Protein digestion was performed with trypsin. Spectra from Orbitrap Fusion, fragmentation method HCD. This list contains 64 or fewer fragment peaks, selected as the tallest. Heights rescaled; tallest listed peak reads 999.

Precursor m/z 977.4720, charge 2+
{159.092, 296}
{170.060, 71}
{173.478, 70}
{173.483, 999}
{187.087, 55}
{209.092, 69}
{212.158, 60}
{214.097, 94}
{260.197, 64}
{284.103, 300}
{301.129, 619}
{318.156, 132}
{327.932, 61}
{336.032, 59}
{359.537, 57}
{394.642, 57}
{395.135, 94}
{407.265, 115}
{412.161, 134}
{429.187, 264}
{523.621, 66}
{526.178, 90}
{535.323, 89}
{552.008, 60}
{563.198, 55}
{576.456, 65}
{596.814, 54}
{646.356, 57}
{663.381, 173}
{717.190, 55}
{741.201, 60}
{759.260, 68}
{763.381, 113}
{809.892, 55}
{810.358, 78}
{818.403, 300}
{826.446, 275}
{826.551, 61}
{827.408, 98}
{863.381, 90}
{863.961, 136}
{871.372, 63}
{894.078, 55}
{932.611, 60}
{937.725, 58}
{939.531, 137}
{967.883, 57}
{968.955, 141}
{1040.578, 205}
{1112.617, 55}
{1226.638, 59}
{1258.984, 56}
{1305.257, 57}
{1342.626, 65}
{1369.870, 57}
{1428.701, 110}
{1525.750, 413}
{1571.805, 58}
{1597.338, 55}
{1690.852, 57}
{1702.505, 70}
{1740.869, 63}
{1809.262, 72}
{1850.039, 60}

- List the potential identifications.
  WNQPSDDATLYQQFLK, probability 0.99

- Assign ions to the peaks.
  159.09: Imm-W, 260.20: y2, 284.10: b2-NH3, 301.13: b2, 407.27: y3, 412.16: b3-NH3, 429.19: b3, 535.32: y4, 646.36: y5-NH3, 663.38: y5, 763.38: y13²⁺, 818.40: y14-H2O²⁺, 826.45: y6, 827.41: y14²⁺, 939.53: y7, 968.96: parent-NH3²⁺, 1040.58: y8, 1226.64: y10, 1428.70: y12, 1525.75: y13

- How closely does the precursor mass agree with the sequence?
  The deviation from the calculated m/z of 977.4707 is +1.3 ppm.

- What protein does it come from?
  Metal-dependent protein hydrolase (CHLRE_02g118900v5, A0A2K3E3H5), residues 162 to 177.

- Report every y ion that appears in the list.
  y2, y3, y4, y5, y6, y7, y8, y10, y12, y13 and y14.